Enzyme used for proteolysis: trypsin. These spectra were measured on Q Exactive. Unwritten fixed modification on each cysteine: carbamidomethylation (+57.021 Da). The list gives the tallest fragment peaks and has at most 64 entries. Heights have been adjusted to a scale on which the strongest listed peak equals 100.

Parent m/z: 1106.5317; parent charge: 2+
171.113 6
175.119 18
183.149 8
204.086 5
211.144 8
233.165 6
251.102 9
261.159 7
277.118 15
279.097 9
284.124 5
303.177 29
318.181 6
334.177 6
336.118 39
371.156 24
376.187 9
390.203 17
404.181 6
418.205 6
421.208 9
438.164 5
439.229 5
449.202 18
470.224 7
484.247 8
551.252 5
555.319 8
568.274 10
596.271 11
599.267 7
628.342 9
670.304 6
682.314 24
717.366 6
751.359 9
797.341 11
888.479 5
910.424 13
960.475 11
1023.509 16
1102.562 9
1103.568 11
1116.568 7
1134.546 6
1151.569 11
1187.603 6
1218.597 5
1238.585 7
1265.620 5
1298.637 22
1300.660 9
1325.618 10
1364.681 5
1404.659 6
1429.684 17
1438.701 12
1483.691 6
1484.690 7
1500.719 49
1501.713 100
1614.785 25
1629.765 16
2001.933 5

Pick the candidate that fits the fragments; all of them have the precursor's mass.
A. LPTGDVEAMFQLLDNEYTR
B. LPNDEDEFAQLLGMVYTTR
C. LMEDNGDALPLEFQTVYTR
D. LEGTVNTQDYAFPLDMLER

LPTGDVEAMFQLLDNEYTR, listed as A. b and y ions matched in the spectrum: 15 for A, 3 for B, 2 for C and 1 for D.

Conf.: 99%
Fragment annotation:
175.119  y1+
183.149  a2+
211.144  b2+
371.156  PTGD internal
439.229  y3+
470.224  PTGDV internal
484.247  b5+
551.252  y4-NH3+
568.274  y4+
599.267  PTGDVE internal
682.314  y5+
797.341  y6+
910.424  y7+
1023.509  y8+
1134.546  y9-NH3+
1151.569  y9+
1298.637  y10+
1429.684  y11+
1483.691  y12-NH3+
1484.690  y12-NH3+ M+1
1500.719  y12+
1629.765  y13+
2001.933  y17+